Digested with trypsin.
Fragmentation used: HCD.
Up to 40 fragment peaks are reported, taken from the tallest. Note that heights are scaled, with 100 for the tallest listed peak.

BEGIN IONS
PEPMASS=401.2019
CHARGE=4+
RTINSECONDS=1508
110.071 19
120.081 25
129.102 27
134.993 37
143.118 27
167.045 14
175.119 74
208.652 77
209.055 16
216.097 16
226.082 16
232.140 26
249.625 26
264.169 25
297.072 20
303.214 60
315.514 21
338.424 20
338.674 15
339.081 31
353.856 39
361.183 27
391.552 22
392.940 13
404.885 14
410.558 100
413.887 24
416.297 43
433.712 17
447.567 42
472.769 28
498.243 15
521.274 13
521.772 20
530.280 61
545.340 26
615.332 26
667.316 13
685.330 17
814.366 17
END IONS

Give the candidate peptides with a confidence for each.
NEEGLDRNEEIKR, probability 0.99

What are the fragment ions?
175.12 [y_1], 208.65 [y_3++], 216.10 [a_2], 226.08 [b_2-H2O], 264.17 [y_4-H2O++], 303.21 [y_2], 315.51 [y_7+++], 353.86 [y_8+++], 391.55 [y_9+++], 410.56 [y_10+++], 416.30 [y_3], 472.77 [y_7++], 521.27 [y_8-H2O++], 521.77 [y_8-NH3++], 530.28 [y_8++], 545.34 [y_4], 615.33 [y_10++], 814.37 [b_7]

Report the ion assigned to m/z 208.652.
m/z 208.652 is labelled y_3++, which refers to the last 3 residues (IKR), charge 2+.

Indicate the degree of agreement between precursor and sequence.
We calculate m/z 401.2024, so the error is -1.3 ppm.